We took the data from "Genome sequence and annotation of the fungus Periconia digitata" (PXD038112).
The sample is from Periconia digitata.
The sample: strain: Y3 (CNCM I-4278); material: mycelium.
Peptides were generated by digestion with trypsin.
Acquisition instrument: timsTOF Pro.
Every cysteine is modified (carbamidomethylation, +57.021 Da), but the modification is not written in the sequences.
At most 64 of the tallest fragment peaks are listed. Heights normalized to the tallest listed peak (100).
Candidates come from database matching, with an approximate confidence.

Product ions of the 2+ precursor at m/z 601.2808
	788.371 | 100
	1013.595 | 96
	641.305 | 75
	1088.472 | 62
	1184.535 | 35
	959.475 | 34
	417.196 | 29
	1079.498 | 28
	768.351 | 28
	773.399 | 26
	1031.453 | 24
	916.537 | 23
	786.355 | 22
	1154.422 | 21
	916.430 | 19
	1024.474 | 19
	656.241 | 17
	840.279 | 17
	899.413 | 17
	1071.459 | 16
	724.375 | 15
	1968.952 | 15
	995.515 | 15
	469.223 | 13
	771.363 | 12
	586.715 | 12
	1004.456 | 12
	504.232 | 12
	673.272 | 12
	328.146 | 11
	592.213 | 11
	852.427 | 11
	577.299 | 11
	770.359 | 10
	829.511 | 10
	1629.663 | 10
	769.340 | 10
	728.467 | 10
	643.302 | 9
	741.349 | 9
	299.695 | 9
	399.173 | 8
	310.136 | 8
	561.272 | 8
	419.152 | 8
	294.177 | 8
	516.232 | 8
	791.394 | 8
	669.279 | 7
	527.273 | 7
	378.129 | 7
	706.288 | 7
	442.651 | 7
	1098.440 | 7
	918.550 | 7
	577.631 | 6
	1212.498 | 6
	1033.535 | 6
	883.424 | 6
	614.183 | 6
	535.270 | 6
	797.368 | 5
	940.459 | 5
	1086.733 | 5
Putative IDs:
* IGDQFTAM(+15.99)FR: 0.99
Error: -10.6 ppm
Observed mass: 1200.547 Da
Residues whose order the peaks leave open: T6-A7, M8-R10
Assigned peaks:
ion	m/z
y3	469.223
y5	641.305
y6	788.371
y7	916.430
y8	1031.453
y8++	516.232
y9	1088.472
b5	561.272
y6-CH4SO	724.375
y6-H2O	770.359
y7-CH4SO	852.427
y7-NH3	899.413
y9-CH4SO	1024.474
y9-NH3	1071.459